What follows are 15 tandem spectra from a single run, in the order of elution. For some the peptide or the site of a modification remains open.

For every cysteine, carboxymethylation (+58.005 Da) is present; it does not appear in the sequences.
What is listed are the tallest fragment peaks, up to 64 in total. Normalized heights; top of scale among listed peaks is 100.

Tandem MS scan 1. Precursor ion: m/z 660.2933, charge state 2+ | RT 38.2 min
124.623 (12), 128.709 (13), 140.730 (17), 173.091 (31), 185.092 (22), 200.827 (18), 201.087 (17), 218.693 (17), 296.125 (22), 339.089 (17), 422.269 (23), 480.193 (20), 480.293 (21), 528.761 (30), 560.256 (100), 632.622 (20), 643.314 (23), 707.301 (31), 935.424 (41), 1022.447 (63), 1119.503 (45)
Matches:
* AEPSEVDM[+15.9949]NSPK (prob. 0.90)
Elemental formula: C53H86N14O23S
Fragment assignments: 560.256 y10^2, 1022.447 y9, 1119.503 y10, 935.424 y8, 707.301 y6, 173.091 a2, 185.092 internal-PS, 201.087 b2

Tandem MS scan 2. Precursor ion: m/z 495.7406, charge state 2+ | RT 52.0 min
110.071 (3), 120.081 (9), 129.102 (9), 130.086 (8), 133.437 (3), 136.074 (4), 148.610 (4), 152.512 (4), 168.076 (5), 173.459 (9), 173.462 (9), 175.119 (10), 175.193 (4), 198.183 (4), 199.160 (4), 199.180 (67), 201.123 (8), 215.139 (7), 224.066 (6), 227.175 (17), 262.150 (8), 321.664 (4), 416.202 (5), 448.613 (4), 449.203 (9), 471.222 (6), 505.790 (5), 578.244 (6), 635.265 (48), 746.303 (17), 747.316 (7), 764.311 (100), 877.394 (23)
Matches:
* LIGCPLCR (prob. 0.90)
Elemental formula: C41H71N11O13S2
Fragment assignments: 764.311 y6, 199.180 a2, 877.394 y7, 227.175 b2, 175.119 y1

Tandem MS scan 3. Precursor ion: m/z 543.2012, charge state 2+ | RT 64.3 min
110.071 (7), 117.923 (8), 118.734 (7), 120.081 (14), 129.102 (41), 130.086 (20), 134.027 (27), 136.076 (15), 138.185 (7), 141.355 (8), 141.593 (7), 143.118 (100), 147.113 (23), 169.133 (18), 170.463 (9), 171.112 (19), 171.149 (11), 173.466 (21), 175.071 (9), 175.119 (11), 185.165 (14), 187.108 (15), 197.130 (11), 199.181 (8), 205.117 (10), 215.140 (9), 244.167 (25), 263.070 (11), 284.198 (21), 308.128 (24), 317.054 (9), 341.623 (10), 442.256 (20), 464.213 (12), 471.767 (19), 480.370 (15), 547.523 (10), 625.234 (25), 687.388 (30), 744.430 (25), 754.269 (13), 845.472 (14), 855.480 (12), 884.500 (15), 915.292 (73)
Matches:
* GICECGVCK (prob. 0.99)
Elemental formula: C41H68N10O18S3
Fragment assignments: 143.118 a2, 915.292 y7, 129.102 y1-H2O, 625.234 y5, 308.128 y2, 147.113 y1, 130.086 y1-NH3, 171.112 b2, 754.269 y6, 464.213 y4

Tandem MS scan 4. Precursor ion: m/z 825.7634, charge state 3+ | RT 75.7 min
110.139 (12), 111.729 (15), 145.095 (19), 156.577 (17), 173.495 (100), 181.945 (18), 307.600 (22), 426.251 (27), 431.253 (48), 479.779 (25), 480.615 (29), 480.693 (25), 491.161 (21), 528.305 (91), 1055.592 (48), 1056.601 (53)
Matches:
* RPAPGPAVDASGGSAEPPPPLQPPGR (prob. 0.60)
Fragment assignments: 528.305 y10^2, 431.253 y8^2, 426.251 y4, 479.779 y9^2

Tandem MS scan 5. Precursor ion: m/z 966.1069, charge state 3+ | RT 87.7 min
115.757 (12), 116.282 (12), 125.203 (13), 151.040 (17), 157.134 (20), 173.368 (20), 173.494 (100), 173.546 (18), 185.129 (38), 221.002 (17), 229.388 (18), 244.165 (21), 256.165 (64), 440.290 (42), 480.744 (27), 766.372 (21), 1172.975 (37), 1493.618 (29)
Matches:
* LAALALASSENSSSTPEECEEMSEKPK (prob. 0.60)
Fragment assignments: 256.165 b3, 440.290 b5, 185.129 b2, 1493.618 y12, 244.165 y2, 157.134 a2

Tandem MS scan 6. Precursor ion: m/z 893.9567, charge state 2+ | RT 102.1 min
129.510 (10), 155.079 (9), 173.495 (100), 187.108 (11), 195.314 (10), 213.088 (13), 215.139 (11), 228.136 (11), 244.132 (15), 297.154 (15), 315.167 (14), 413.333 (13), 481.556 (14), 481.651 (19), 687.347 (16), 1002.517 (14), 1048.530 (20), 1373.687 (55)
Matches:
* VSQVIM[+15.9949]EKSTMLYNK (prob. 0.35)
* VSQVIMEKSTM[+15.9949]LYNK (prob. 0.25)
The fragments leave the site open.
Fragment assignments, taking the likeliest candidate: 1373.687 y11, 687.347 y11^2, 244.132 y2-NH3, 297.154 b3-H2O, 315.167 b3, 187.108 b2

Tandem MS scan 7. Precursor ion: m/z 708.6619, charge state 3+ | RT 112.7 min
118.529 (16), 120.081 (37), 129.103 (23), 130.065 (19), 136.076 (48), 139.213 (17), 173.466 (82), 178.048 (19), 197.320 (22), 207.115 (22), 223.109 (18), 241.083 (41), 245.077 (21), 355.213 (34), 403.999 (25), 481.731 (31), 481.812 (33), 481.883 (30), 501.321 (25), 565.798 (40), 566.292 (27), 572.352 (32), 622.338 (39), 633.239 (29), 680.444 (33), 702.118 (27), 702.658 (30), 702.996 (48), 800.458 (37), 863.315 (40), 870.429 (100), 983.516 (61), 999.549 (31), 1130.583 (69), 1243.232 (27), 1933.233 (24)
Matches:
* QEEDSYEIFICHANVIR (prob. 0.90)
Elemental formula: C92H138N24O32S
Fragment assignments: 870.429 y7, 1130.583 y9, 983.516 y8, 136.076 imm Y, 702.996 prec-NH3^3, 241.083 b2-NH3, 565.798 y9^2, 863.315 b7-H2O, 622.338 y10^2, 120.081 imm F, 355.213 y6^2, 572.352 y5, 702.658 prec-H2O^3, 501.321 y4, 245.077 internal-ED

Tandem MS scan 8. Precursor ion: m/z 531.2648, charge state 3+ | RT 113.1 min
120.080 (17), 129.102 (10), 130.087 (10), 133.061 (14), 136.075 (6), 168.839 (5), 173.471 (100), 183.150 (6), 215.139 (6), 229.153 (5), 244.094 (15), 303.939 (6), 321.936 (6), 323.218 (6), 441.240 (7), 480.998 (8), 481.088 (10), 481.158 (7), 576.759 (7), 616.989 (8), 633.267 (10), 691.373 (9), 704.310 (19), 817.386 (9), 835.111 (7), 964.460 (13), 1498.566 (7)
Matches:
* DQLASIFLACTSHK (prob. 0.90)
Elemental formula: C69H110N18O23S
Fragment assignments: 704.310 y6, 120.080 imm F, 244.094 b2, 964.460 y8, 129.102 y1-H2O, 633.267 y5, 130.087 y1-NH3, 817.386 y7

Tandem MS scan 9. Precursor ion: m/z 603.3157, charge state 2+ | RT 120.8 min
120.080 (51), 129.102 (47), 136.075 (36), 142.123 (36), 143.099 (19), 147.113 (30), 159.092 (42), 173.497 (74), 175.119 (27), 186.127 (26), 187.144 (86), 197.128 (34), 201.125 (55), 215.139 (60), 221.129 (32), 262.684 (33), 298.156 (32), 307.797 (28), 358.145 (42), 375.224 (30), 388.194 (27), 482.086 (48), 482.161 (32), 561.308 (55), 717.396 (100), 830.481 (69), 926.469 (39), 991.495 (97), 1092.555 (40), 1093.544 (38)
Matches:
* LTCLGVWLDK (prob. 0.99)
Elemental formula: C55H88N12O16S
Fragment assignments: 717.396 y6, 991.495 y8, 187.144 a2, 830.481 y7, 215.139 b2, 561.308 y4, 129.102 y1-H2O, 358.145 b3-H2O, 159.092 imm W, 1092.555 y9, 197.128 b2-H2O, 375.224 y3, 147.113 y1

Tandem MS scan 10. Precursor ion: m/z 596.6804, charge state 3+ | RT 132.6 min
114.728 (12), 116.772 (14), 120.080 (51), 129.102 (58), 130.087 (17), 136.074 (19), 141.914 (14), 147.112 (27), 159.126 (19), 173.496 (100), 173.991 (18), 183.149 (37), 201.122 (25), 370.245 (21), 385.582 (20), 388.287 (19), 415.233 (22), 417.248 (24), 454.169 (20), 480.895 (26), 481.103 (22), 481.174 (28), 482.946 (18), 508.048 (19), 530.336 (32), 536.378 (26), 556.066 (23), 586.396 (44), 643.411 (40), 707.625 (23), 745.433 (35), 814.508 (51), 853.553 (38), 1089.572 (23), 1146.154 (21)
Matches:
* KIQLFDTQDLINVLK (prob. 0.90)
Elemental formula: C82H138N20O24
Fragment assignments: 129.102 y1-H2O, 814.508 y7, 120.080 imm F, 586.396 y5, 745.433 b6, 147.112 y1, 1089.572 b9, 415.233 b7-NH3^2, 370.245 b3, 130.087 y1-NH3

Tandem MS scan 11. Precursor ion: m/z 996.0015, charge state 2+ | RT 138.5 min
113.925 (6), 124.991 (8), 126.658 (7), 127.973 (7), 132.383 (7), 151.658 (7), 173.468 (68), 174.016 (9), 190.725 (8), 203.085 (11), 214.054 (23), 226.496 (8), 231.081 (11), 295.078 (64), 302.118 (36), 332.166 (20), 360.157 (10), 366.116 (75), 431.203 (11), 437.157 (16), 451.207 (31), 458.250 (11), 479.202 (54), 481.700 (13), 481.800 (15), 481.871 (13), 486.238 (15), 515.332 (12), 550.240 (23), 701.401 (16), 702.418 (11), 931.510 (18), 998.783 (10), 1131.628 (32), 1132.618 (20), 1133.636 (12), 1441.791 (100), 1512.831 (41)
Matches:
* AFVCAFSKALQEEYKAK (prob. 0.50)
* EVMDSLKQETQGLQKEK (prob. 0.05)
More than one peptide fits the precursor and some of the fragments.
Fragment assignments, taking the likeliest candidate: 1441.791 y12, 479.202 b4, 1512.831 y13, 550.240 b5

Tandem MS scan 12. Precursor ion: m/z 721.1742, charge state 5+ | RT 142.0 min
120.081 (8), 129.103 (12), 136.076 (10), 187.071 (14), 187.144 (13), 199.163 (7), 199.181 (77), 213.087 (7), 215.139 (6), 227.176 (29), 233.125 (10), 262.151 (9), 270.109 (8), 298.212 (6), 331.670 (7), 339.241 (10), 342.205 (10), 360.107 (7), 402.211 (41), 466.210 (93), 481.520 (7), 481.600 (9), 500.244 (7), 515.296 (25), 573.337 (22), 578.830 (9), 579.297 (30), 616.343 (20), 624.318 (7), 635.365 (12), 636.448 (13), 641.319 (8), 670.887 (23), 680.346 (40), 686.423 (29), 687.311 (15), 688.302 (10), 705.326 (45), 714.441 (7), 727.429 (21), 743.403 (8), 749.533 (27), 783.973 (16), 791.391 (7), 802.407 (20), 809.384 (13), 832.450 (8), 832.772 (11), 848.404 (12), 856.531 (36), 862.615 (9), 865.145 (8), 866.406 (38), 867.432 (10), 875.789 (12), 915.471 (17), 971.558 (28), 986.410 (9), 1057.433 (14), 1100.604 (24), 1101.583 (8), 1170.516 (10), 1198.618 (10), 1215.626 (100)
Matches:
* M[+15.9949]KDNTVPLKLIALLANGEFHSGEQLGETLGM[+15.9949]SR (prob. 0.90)
Elemental formula: C155H257N43O51S2
Fragment assignments: 466.210 y4, 705.326 b6, 402.211 y4-CH4SO, 680.346 y6, 866.406 y8, 579.297 y5, 515.296 y5-CH4SO, 670.887 b12^2, 727.429 b13^2, 802.407 y8-CH4SO, 616.343 y6-CH4SO, 915.471 b8, 783.973 b14^2, 687.311 b6-H2O, 809.384 y7, 636.448 internal-PLKLIA, 848.404 y8-H2O, 635.365 b11^2, 688.302 b6-NH3, 339.241 internal-PLK, 578.830 b10^2, 262.151 y2, 120.081 imm F, 832.450 b23^3, 331.670 y6-H2O^2, 298.212 internal-LIA

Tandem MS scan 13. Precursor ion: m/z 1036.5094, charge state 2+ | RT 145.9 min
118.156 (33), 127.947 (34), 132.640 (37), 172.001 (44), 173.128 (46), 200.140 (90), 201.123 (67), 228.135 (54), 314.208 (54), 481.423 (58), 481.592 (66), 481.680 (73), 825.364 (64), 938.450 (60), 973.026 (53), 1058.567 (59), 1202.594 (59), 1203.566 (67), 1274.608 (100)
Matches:
* SLLEQDLATYITECSSLK (prob. 0.60)
Fragment assignments: 201.123 b2, 825.364 y7, 938.450 y8, 314.208 b3, 173.128 a2

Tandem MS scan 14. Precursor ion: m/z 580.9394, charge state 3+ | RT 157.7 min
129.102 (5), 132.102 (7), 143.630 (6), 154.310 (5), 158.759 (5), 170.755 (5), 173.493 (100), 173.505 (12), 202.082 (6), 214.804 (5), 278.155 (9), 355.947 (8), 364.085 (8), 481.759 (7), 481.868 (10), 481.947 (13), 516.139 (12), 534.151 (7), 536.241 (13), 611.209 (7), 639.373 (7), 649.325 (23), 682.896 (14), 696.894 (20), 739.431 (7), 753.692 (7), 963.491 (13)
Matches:
* CSDSTLLSNLLEEMK (prob. 0.90)
Elemental formula: C71H121N17O29S2
Fragment assignments: 649.325 y5, 536.241 y4, 963.491 y8, 278.155 y2, 364.085 b3, 534.151 b5-H2O, 129.102 y1-H2O

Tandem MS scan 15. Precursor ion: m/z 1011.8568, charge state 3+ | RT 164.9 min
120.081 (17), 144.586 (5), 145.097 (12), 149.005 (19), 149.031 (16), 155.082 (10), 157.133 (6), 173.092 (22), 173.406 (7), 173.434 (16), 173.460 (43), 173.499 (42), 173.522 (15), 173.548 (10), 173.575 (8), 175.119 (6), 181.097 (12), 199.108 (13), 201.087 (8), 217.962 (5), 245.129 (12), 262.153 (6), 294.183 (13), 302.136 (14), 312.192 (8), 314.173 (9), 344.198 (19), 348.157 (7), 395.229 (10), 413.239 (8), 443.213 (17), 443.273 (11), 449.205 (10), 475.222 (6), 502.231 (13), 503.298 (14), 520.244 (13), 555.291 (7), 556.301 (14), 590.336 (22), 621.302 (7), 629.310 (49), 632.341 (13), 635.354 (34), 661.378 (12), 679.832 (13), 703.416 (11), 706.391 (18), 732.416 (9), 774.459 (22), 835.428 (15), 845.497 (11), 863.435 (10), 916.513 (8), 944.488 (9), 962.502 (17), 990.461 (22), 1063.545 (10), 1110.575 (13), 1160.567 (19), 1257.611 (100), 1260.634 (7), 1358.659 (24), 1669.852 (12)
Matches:
* TAEFAPFVVFIAAPTITPGLNEDESLQR (prob. 0.99)
Elemental formula: C139H213N33O43
Fragment assignments: 1257.611 y11, 629.310 y11^2, 1358.659 y12, 173.092 b2, 990.461 y8, 590.336 internal-PFVVF, 1160.567 y10, 344.198 internal-PFV, 962.502 b9, 120.081 imm F, 835.428 y15^2, 503.298 y4, 302.136 b3, 632.341 y5, 199.108 internal-PT, 520.244 b5, 679.832 y12^2, 502.231 b5-H2O, 294.183 internal-PTI-H2O, 245.129 internal-PF, 145.097 a2, 181.097 internal-PT-H2O, 1669.852 y15, 155.082 b2-H2O, 863.435 b8, 449.205 b4, 944.488 b9-H2O, 312.192 internal-PTI, 201.087 internal-AE, 413.239 internal-PTIT, 348.157 internal-AEF, 175.119 y1

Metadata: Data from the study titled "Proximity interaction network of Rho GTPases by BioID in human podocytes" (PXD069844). This sample is of Homo sapiens origin. Sample details: material: immortalized podocytes, streptavidin pulldown. For digestion, trypsin was used. The experiment used Orbitrap Fusion as its mass spectrometer.